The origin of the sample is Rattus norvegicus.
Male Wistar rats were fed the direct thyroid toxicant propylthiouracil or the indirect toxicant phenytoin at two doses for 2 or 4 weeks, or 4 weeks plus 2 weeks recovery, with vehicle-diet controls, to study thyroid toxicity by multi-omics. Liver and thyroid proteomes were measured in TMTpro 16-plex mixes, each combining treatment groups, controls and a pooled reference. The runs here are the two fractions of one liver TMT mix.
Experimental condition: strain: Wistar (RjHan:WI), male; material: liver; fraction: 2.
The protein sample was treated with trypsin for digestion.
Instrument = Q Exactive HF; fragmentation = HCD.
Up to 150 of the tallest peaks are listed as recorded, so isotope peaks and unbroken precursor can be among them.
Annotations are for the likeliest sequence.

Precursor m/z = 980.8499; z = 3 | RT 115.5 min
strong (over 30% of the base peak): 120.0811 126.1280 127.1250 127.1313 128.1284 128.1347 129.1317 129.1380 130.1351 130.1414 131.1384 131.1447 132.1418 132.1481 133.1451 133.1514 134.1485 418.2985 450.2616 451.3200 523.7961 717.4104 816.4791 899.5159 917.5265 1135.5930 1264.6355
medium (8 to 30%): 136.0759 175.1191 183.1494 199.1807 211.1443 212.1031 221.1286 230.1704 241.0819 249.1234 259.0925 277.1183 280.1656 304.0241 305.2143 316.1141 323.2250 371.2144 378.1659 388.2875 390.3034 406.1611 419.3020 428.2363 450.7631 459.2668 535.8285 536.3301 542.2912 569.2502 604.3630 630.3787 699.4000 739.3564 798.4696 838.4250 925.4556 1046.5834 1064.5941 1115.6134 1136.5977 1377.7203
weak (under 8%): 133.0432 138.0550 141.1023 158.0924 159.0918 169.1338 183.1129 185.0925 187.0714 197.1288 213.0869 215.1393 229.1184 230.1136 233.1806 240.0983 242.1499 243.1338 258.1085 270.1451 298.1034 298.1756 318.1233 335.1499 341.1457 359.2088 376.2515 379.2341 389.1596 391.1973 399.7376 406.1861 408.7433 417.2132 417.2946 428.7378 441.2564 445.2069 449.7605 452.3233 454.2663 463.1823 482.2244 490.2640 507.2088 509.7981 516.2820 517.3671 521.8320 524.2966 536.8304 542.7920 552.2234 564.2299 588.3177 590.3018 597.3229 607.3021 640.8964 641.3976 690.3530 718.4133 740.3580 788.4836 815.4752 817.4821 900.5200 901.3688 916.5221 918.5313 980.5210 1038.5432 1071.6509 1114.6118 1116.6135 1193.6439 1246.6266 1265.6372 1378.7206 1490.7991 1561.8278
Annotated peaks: y1 = 175.1191, y2 = 335.1499, y3 = 406.1861, y4 = 569.2502, y6 = 739.3564, y7 = 838.4250, y8 = 925.4556, y9 = 1038.5432, y10 = 1135.5930, y11 = 1264.6355, y12 = 1377.7203, y13 = 1490.7991, y14 = 1561.8278, b1 = 418.2985, b3 = 630.3787, b4 = 717.4104, b5 = 816.4791, b6 = 917.5265, b7 = 1064.5941, b8 = 1193.6439, y1-NH3 = 158.0924, y2-NH3 = 318.1233, y3-NH3 = 389.1596, y4-NH3 = 552.2234, y11-H2O = 1246.6266, b4-H2O = 699.4000, b5-H2O = 798.4696, b6-H2O = 899.5159, b7-H2O = 1046.5834, a1 = 390.3034, a5 = 788.4836, internal PL-CO = 183.1494, internal PD-CO = 185.0925, internal EG = 187.0714, internal PL = 211.1443, internal PD = 213.0869, internal IE-CO = 215.1393, internal TF-CO = 221.1286, internal EGA-H2O = 240.0983, internal EE-H2O = 241.0819, internal GAL = 242.1499, internal IE = 243.1338, internal TF = 249.1234, internal EGA = 258.1085, internal EE = 259.0925, internal FE = 277.1183, internal PLS-H2O = 280.1656, internal EEG-H2O = 298.1034, internal PLS = 298.1756, internal EEG = 316.1141, internal TFE = 378.1659, internal FEE = 406.1611, internal PLSVG = 454.2663, internal FEEG = 463.1823, internal TFEE = 507.2088, imm F = 120.0811, imm C(cam) = 133.0432, imm Y = 136.0759, cleaved tag = 305.2143, tag reporter = 126.1280, tag reporter = 127.1250, tag reporter = 127.1313, tag reporter = 128.1284, tag reporter = 128.1347, tag reporter = 129.1317, tag reporter = 129.1380, tag reporter = 130.1351, tag reporter = 130.1414, tag reporter = 131.1384, tag reporter = 131.1447, tag reporter = 132.1418, tag reporter = 132.1481, tag reporter = 133.1451, tag reporter = 133.1514, tag reporter = 134.1485, b1 isotope = 419.3020, b4 isotope = 718.4133, y6 isotope = 740.3580, b5 isotope = 817.4821, b6-H2O isotope = 900.5200, b6 isotope = 918.5313, y10 isotope = 1136.5977, y11 isotope = 1265.6372, y12 isotope = 1378.7206
Shortlist:
* (tmtpro)-LPDSVTFEEGALIEPLSVGIYAC(cam)R [99%]
PTMs: a TMTpro tag on the N-terminus and carbamidomethylation on C23
Molecular formula: C126[13C]7H211N29[15N]2O41S
Theoretical neutral mass: 2939.5275 Da
Bond coverage: 20 of 23
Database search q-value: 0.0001
Protein match: Sorbitol dehydrogenase (Sord, P27867)
Residues: 143-166
Organism: Rattus norvegicus